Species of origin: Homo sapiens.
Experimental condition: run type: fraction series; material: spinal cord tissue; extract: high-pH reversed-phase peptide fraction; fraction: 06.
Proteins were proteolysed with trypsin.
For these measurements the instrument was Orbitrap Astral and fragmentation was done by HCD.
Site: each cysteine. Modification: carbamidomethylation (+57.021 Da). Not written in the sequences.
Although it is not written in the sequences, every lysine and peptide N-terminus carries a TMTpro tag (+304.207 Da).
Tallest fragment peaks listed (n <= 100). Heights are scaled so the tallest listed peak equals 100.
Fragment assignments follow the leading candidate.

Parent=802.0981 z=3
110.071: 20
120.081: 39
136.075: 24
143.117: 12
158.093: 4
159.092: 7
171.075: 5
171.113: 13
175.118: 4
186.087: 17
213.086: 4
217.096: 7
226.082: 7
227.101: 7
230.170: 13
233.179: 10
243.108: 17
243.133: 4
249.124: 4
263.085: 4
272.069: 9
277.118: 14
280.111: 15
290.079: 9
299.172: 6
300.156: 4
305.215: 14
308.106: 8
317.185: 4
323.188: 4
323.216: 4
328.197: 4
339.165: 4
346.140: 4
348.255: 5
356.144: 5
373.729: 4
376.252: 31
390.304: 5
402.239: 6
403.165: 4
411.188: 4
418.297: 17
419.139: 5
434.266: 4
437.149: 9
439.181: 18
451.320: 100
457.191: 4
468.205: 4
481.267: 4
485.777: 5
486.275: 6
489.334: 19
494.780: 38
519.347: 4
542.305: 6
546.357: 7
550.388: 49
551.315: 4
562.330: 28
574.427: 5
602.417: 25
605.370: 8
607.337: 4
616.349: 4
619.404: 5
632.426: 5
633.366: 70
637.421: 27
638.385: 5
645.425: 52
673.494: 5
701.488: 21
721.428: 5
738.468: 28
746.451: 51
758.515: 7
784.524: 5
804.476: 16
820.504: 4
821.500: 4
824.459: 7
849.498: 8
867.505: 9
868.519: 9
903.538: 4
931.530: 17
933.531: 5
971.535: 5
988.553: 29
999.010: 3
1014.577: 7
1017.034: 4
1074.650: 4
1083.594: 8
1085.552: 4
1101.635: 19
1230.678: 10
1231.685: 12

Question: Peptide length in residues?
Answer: 16 residues long.

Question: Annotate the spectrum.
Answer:
451.320,y1 +K
550.388,y2 +V
637.421,y3 +S
738.468,y4 +T
867.505,y5 +E
1014.577,y6 +F
376.252,b1 +A
562.330,b2 +W
633.366,b3 +A
746.451,b4 +L
931.530,b6 +GQ
988.553,b7 +G
1101.635,b8 +L
1230.678,b9 +E
619.404,y3-18
849.498,y5-18
971.535,b7-17
348.255,a1
605.370,a3
903.538,a6
143.117,internal LG-28
158.093,internal GQ-28
171.113,internal LG
186.087,internal GQ
243.108,internal GQG
243.133,internal LE
249.124,internal FE-28
272.069,internal EC-18
277.118,internal FE
280.111,internal CF-28
290.079,internal EC
299.172,internal LGQ
300.156,internal GLE
308.106,internal CF
403.165,internal LEC
419.139,internal ECF-18
437.149,internal ECF
120.081,imm F
159.092,imm W
305.215,tag ion
1231.685,b9 iso1

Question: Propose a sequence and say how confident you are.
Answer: AWALGQGLECFETSVK
How sure: confident, 99%

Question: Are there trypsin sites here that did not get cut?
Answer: No missed sites.

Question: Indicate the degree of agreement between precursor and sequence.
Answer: The expected m/z is 802.0991, making the error -1.2 ppm.

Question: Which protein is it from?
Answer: Intraflagellar transport protein 27 homolog (IFT27, Q9BW83), residues 140 to 155.